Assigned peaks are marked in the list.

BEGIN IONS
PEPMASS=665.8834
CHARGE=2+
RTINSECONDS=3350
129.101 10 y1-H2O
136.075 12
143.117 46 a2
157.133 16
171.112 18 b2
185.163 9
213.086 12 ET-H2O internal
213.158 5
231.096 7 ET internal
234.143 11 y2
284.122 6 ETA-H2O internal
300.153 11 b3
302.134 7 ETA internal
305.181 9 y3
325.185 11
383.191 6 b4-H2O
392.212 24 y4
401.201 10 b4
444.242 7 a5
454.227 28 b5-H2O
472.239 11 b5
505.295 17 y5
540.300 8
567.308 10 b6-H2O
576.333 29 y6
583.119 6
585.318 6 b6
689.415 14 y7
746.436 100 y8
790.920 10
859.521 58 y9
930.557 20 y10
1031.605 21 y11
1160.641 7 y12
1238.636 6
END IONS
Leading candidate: GIETALGLALSASK
Confidence in the match: very strong
Other possibilities: nothing close
Chemical formula: C58H103N15O20 | Calculated mass: 1329.7504 Da | Precursor mass error: +1.4 ppm | Explained intensity: 86% | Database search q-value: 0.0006 | Observed mass: 1329.752 Da | Peptide ends: one end was not made by the enzyme | Residues the ladder does not order: G1-I2, S13-K14

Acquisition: Source organism: Mycolicibacterium smegmatis. Digested with trypsin. Data were collected with HCD fragmentation on Orbitrap Fusion Lumos.